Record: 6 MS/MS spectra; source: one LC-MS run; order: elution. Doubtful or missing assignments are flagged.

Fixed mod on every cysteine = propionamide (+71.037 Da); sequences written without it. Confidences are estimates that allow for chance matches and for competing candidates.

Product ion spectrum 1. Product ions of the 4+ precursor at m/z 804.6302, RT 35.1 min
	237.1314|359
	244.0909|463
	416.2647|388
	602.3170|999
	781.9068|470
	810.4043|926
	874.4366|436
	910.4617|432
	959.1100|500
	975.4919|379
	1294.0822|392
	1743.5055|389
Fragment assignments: {"244.09": "b2", "781.91": "y14²⁺", "810.40": "y15²⁺", "874.44": "y16²⁺"}
Candidate sequences:
1. DQPPPSSSQQQSEAQGAEEPNPEALRSPPR via the M+1 peak: low

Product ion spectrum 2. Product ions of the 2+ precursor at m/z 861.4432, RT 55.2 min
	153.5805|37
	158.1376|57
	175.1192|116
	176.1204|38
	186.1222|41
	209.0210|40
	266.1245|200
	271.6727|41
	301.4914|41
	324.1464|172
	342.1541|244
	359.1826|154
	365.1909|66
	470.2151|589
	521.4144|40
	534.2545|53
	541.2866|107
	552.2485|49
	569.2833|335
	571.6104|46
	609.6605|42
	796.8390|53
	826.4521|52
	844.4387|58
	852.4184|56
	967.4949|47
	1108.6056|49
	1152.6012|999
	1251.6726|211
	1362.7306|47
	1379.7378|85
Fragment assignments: {"175.12": "y1", "176.12": "y1+i", "266.12": "int HQ", "324.15": "b3-H2O", "342.15": "b3", "365.19": "int HQV", "470.22": "b4", "541.29": "a5", "569.28": "b5", "1152.60": "y10", "1251.67": "y11", "1379.74": "y12"}
Candidate sequences:
1. GFHQVPFGSTVFIER via the M+1 peak: high

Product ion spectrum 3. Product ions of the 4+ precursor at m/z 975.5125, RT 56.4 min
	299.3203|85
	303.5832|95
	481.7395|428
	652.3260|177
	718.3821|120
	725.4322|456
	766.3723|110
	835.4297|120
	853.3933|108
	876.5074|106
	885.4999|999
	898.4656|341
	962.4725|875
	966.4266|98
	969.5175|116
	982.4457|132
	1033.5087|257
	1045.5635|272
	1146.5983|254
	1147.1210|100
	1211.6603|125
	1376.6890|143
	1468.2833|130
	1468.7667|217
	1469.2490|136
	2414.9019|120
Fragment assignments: {"481.74": "y8²⁺", "652.33": "int PPQSLE", "718.38": "y6", "725.43": "b6", "885.50": "b17²⁺", "962.47": "y8", "969.52": "y9-CH4SO", "1033.51": "y9", "1146.60": "y10", "1468.28": "b28²⁺"}
Candidate sequences:
1. RVEIQVPKPAEGPASPIPPQSLENSELAPM(+15.99)SQLQSR via the M+2 peak: low
2. RVEIQVPKPAEGPASPIPPQ(+0.98)SLENSELAPM(+15.99)SQLQSR via the M+1 peak: very low
Either deamidation, or the instrument picked a heavier isotope.

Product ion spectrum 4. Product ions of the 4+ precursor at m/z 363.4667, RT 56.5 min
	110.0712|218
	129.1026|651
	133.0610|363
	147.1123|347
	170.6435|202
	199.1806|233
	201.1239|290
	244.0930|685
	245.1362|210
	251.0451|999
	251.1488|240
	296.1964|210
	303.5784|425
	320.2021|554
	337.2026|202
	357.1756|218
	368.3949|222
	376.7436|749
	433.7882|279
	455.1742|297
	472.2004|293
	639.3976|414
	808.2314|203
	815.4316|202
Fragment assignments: {"110.07": "imm. H", "129.10": "y1-H2O", "147.11": "y1", "244.09": "b2", "251.15": "int IH", "320.20": "y5²⁺", "357.18": "b3", "376.74": "y6²⁺", "455.17": "b4-NH3", "472.20": "b4", "639.40": "y5"}
Candidate sequences:
1. DQLDIIIHNLKK via the M+1 peak: very high

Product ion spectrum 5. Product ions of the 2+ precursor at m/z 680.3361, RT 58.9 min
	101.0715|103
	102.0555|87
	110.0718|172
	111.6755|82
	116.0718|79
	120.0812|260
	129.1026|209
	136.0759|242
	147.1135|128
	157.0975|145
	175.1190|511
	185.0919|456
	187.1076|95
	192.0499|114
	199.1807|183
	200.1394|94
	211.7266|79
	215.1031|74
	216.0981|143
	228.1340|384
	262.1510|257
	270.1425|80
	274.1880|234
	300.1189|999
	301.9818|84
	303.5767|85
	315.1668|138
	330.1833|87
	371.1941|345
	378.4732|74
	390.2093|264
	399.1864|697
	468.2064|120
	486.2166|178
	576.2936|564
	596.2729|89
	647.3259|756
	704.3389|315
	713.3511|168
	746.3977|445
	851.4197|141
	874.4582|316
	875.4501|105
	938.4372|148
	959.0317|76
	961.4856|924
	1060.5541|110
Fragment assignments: {"101.07": "imm. Q", "157.10": "a2", "175.12": "y1", "185.09": "b2", "187.11": "int VS", "200.14": "int QV-CO", "215.10": "int VD", "216.10": "int SQ", "228.13": "int QV", "262.15": "y2", "300.12": "b3", "315.17": "int VSQ", "371.19": "a4", "390.21": "y3", "399.19": "b4", "468.21": "b5-H2O", "486.22": "b5", "576.29": "y4", "596.27": "b6-H2O", "647.33": "y5", "713.35": "b7", "746.40": "y6", "874.46": "y7", "961.49": "y8", "1060.55": "y9"}
Candidate sequences:
1. (+27.99)-GVDVSQVAWQSR: high

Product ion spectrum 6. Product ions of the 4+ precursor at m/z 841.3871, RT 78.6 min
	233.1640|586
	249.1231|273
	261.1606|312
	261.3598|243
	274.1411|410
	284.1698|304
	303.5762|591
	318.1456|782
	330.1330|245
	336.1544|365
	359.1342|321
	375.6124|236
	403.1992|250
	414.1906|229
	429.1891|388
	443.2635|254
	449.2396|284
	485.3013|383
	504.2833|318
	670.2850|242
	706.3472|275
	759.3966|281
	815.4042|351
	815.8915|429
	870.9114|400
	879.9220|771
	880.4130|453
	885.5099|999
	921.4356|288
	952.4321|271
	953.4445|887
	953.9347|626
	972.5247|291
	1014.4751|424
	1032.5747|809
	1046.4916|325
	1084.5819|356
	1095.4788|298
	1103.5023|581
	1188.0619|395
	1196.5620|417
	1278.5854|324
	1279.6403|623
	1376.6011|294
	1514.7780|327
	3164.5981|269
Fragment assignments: {"284.17": "y2", "318.15": "b3-H2O", "336.15": "b3", "359.13": "int GDW", "449.24": "b4", "815.40": "y14²⁺", "870.91": "y15-H2O²⁺", "879.92": "y15²⁺", "921.44": "y16-CH4SO²⁺", "952.43": "b8-H2O", "953.44": "y16²⁺", "1014.48": "y17-CH4SO²⁺", "1046.49": "y17²⁺", "1084.58": "y9", "1103.50": "y18²⁺", "1188.06": "y20-NH3²⁺", "1196.56": "y20²⁺", "1514.78": "y13"}
Candidate sequences:
1. STFLGDWYSVNWM(+15.99)EDSDVEDLTKETLHK via the M+1 peak: high

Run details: The sample was taken from Bos taurus. Sample conditions: strain: German Holstein; material: kidney cortex and medulla; medium: total mixed ration, 15% crude protein. enzyme=trypsin. Acquisition was done on Q Exactive HF.